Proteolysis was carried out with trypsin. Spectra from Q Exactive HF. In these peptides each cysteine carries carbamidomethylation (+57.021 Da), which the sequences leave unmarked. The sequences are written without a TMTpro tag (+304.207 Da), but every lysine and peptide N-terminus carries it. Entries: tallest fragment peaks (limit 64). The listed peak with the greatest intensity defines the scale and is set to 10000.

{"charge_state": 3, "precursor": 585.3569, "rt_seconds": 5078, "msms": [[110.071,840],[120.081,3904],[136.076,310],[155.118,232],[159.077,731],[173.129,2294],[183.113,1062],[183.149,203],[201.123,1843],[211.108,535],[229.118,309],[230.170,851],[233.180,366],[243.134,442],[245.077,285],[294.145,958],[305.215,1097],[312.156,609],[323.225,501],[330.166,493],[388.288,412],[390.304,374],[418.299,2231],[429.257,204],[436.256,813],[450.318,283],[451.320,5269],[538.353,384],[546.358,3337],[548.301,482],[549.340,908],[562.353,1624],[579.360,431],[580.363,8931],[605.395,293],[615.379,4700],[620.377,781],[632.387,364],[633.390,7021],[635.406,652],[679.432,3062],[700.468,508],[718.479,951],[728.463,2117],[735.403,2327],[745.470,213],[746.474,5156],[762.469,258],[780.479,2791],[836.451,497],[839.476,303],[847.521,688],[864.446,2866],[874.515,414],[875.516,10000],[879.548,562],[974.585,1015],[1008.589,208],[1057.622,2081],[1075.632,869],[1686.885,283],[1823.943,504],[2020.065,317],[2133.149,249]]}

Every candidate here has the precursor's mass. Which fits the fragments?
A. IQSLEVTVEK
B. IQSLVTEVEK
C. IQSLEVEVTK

It is A, IQSLEVTVEK.

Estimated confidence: confident
Interpreted peaks: {"173.129": "internal-SL-CO", "183.113": "internal-SL-H2O", "201.123": "internal-SL", "211.108": "internal-EV-H2O", "229.118": "internal-EV", "243.134": "internal-LE", "305.215": "whole tag", "312.156": "internal-SLE-H2O", "330.166": "internal-SLE", "390.304": "a1", "418.299": "b1", "451.320": "y1", "546.358": "b2", "562.353": "y2-H2O", "580.363": "y2", "605.395": "a3", "615.379": "b3-H2O", "633.390": "b3", "679.432": "y3", "718.479": "a4", "728.463": "b4-H2O", "746.474": "b4", "762.469": "y4-H2O", "780.479": "y4", "847.521": "a5", "875.516": "b5", "879.548": "y5", "974.585": "b6", "1008.589": "y6", "1057.622": "b7-H2O", "1075.632": "b7"}